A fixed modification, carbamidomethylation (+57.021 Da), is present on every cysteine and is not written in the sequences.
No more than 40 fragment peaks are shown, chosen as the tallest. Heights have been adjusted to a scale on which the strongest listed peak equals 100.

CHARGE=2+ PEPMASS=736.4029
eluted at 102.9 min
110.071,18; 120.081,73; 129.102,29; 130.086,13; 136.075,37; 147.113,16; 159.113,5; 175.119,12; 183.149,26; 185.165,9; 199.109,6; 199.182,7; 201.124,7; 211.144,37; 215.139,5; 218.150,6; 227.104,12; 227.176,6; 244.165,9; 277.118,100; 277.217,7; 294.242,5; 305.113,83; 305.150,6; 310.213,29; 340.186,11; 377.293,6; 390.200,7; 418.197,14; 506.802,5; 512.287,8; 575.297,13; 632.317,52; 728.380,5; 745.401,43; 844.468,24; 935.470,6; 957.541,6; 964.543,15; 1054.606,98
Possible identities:
* (+26.02)-DYLPLVLGPTAMR, probability 80%
Peak assignments:
136.08  Imm-Y
175.12  y1
183.15  int LP-CO
199.11  int PT
211.14  int LP
277.12  a2
305.11  b2
310.21  int PLV
390.20  a3
418.20  b3
575.30  y5
632.32  y6
728.38  y7-NH3
745.40  y7
844.47  y8
1054.61  y10

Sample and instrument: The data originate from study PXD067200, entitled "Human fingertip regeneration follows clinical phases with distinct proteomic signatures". The material is from Homo sapiens. Conditions of this sample: material: wound fluid; clinical group: fingertip amputation wound; treatment: silicone finger cap. The proteins underwent trypsin digestion. The peptides were measured on Q Exactive HF.